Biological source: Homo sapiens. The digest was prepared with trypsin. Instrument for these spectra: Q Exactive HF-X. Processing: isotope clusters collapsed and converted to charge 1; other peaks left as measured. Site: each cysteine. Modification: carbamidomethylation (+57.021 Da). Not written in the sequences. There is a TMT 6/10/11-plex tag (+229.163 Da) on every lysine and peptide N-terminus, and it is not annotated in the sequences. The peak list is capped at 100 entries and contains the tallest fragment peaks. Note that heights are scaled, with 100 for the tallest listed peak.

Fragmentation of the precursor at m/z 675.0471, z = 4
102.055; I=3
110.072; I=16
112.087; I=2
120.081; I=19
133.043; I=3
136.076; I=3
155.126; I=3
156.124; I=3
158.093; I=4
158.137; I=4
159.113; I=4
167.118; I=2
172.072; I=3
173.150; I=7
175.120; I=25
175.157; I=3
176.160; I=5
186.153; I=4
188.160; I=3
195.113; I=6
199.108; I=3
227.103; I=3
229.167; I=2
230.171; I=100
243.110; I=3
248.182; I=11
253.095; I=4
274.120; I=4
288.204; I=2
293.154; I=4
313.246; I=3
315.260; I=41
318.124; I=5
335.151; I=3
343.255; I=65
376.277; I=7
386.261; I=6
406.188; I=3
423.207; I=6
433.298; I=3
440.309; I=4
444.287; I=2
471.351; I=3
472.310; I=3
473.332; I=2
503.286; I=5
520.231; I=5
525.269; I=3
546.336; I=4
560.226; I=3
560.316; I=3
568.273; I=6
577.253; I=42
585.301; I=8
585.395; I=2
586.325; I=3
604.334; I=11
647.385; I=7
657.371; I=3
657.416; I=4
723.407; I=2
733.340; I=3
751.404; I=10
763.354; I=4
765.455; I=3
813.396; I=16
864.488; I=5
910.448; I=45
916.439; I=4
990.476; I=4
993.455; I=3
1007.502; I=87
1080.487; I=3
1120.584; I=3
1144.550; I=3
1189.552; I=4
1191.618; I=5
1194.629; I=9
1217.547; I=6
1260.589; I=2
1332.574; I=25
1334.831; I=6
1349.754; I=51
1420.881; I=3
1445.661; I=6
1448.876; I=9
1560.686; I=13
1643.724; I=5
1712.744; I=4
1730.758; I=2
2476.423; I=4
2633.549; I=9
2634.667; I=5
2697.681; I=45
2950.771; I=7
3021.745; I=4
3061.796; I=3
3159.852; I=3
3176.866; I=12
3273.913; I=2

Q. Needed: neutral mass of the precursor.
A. 2696.159 Da; that is (m/z − 1.00728) times 4.

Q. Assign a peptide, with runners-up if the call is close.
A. {"DWDSPYSHDLDTSADSVGNACR": "99%"}

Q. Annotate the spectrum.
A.
110.07	imm. H
112.09	imm. R-NH3
133.04	imm. C(cam)
136.08	imm. Y
158.09	y(1)-NH3
175.12	y(1)
230.17	cleaved tag
318.12	y(2)-NH3
335.15	y(2)
406.19	y(3)
503.29	a(2)
520.23	y(4)
560.23	y(5)-NH3
577.25	y(5)
733.34	b(4)
763.35	y(7)
993.46	b(6)
1080.49	b(7)
1189.55	a(8)
1217.55	b(8)
1332.57	b(9)
1445.66	b(10)
1560.69	b(11)
1643.72	b(12)-H2O
1730.76	b(13)-H2O

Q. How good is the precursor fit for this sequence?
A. The calculated m/z is 675.0476, so the error is -0.7 ppm.

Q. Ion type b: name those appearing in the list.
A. b4, b6, b7, b8, b9, b10 and b11.